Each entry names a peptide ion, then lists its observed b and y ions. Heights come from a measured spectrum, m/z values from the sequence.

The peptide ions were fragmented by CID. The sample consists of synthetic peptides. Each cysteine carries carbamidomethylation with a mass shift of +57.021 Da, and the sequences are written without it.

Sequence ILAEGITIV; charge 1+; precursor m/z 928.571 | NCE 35
(298.213, 3) [b3] | (332.218, 2) [y3] | (427.255, 16) [b4] | (445.302, 2) [y4] | (484.277, 102) [b5] | (502.324, 11) [y5] | (597.361, 259) [b6] | (631.366, 61) [y6]
(698.408, 448) [b7] | (702.403, 53) [y7] | (811.492, 1000) [b8] | (815.487, 4) [y8]

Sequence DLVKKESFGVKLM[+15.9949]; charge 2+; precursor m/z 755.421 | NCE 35
(229.118, 70) [b2] | (279.137, 108) [y2] | (328.187, 85) [b3] | (357.213, 11) [b6²⁺] | (399.215, 8) [y7²⁺] | (407.232, 215) [y3] | (456.282, 33) [b4] | (474.263, 27) [b8²⁺]
(506.301, 52) [y4] | (527.784, 42) [y9²⁺] | (552.308, 35) [b10²⁺] | (563.322, 155) [y5] | (584.377, 112) [b5] | (591.831, 298) [y10²⁺] | (616.356, 300) [b11²⁺] | (641.365, 232) [y11²⁺]
(672.898, 1000) [b12²⁺] | (697.907, 520) [y12²⁺] | (710.391, 147) [y6] | (713.419, 214) [b6] | (797.423, 242) [y7] | (800.451, 87) [b7] | (926.465, 365) [y8] | (947.520, 187) [b8]
(1004.541, 50) [b9] | (1054.560, 406) [y9] | (1103.609, 358) [b10] | (1182.655, 104) [y10] | (1231.704, 180) [b11] | (1281.724, 7) [y11] | (1344.789, 30) [b12]

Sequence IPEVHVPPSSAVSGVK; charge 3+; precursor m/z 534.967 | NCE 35
(211.144, 15) [b2] | (245.155, 3) [y5²⁺] | (246.181, 1) [y2] | (288.661, 8) [b5²⁺] | (303.203, 2) [y3] | (324.190, 9) [y7²⁺] | (338.195, 34) [b6²⁺] | (340.187, 5) [b3]
(367.706, 2) [y8²⁺] | (386.721, 44) [b7²⁺] | (390.235, 12) [y4] | (416.232, 15) [y9²⁺] | (435.248, 8) [b8²⁺] | (439.255, 5) [b4] | (464.759, 1000) [y10²⁺] | (478.764, 16) [b9²⁺]
(489.303, 27) [y5] | (514.293, 29) [y11²⁺] | (522.280, 26) [b10²⁺] | (557.798, 3) [b11²⁺] | (560.340, 13) [y6] | (576.314, 55) [b5] | (607.332, 9) [b12²⁺] | (632.356, 22) [y13²⁺]
(647.372, 38) [y7] | (675.382, 394) [b6] | (679.359, 5) [b14²⁺] | (696.878, 95) [y14²⁺] | (728.893, 15) [b15²⁺] | (734.404, 17) [y8] | (745.404, 322) [y15²⁺] | (772.435, 7) [b7]
(831.457, 53) [y9] | (869.488, 1) [b8] | (928.510, 70) [y10] | (956.520, 2) [b9] | (1027.578, 1) [y11] | (1164.637, 1) [y12] | (1357.711, 1) [b14]

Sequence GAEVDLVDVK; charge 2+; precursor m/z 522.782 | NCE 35
(147.113, 4) [y1] | (246.181, 117) [y2] | (258.108, 244) [b3] | (287.184, 1) [y5²⁺] | (357.177, 295) [b4] | (361.208, 657) [y3] | (458.753, 511) [y8²⁺] | (460.277, 364) [y4]
(472.204, 113) [b5] | (494.271, 18) [y9²⁺] | (573.361, 187) [y5] | (585.288, 221) [b6] | (684.356, 521) [b7] | (688.388, 1000) [y6] | (787.456, 698) [y7] | (799.383, 140) [b8]
(898.452, 203) [b9] | (916.499, 241) [y8] | (987.536, 1) [y9]

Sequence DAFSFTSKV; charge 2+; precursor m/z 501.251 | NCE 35
(187.071, 159) [b2] | (246.181, 53) [y2] | (291.168, 1) [y5²⁺] | (333.213, 70) [y3] | (334.140, 228) [b3] | (408.219, 341) [y7²⁺] | (421.172, 111) [b4] | (434.261, 205) [y4]
(442.711, 1000) [b8²⁺] | (568.240, 82) [b5] | (581.329, 159) [y5] | (668.361, 524) [y6] | (669.288, 245) [b6] | (756.320, 124) [b7] | (815.430, 351) [y7] | (884.415, 641) [b8]

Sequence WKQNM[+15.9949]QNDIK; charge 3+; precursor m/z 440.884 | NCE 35
(147.113, 69) [y1] | (158.094, 47) [b2²⁺] | (222.124, 2) [b3²⁺] | (245.137, 3) [y4²⁺] | (260.197, 1000) [y2] | (279.145, 3) [b4²⁺] | (309.166, 8) [y5²⁺] | (315.182, 36) [b2]
(352.663, 62) [b5²⁺] | (375.224, 33) [y3] | (382.684, 53) [y6²⁺] | (439.705, 1) [y7²⁺] | (443.240, 2) [b3] | (473.714, 23) [b7²⁺] | (489.267, 107) [y4] | (503.735, 68) [y8²⁺]
(531.227, 760) [b8²⁺] | (557.283, 20) [b4] | (567.782, 423) [y9²⁺] | (587.769, 48) [b9²⁺] | (617.325, 126) [y5] | (704.318, 12) [b5] | (764.361, 8) [y6] | (832.377, 4) [b6]
(878.404, 4) [y7] | (946.420, 1) [b7] | (1006.462, 1) [y8] | (1061.447, 2) [b8]